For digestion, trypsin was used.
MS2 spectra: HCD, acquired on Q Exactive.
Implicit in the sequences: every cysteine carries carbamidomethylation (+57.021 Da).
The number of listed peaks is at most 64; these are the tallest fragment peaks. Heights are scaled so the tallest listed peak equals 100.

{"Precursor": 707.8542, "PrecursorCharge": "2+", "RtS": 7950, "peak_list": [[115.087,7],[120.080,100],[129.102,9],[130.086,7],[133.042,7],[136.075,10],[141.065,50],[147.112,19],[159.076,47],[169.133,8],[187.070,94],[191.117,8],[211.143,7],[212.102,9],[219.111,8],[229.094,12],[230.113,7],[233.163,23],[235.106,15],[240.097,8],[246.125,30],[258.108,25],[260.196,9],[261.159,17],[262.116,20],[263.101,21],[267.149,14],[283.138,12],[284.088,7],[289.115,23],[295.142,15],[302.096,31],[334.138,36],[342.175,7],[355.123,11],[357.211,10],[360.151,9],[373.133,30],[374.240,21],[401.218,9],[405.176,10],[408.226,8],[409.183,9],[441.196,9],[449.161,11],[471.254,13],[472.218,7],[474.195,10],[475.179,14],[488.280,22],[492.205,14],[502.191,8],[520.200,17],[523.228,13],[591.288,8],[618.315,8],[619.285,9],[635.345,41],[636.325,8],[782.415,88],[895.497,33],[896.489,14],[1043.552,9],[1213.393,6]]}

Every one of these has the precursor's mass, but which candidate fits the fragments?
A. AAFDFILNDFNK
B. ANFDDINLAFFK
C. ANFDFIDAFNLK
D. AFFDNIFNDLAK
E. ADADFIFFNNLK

E
Ion types: b and y; matched: 4 for A, 1 for B, 3 for C, 2 for D and 11 for E.

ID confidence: 0.99
Interpreted peaks: 120.080 = imm. F; 187.070 = b2; 782.415 = y6; 159.076 = a2; 635.345 = y5; 334.138 = int ADF; 895.497 = y7; 302.096 = int DAD; 373.133 = b4; 258.108 = b3; 233.163 = int FI-CO; 488.280 = y4; 374.240 = y3; 263.101 = int DF; 262.116 = int FN; 147.112 = y1; 261.159 = int FI; 520.200 = b5; 295.142 = int FF; 235.106 = int DF-CO; 492.205 = a5; 267.149 = int FF-CO; 523.228 = int FFNN; 471.254 = y4-NH3; 229.094 = int NN; 355.123 = b4-H2O; 449.161 = int DADF; 357.211 = y3-NH3; 260.196 = y2; 409.183 = int FFN; 129.102 = y1-H2O; 618.315 = y5-NH3; 502.191 = b5-H2O; 240.097 = b3-H2O; 408.226 = int FIF; 342.175 = int NNL; 130.086 = y1-NH3; 230.113 = a3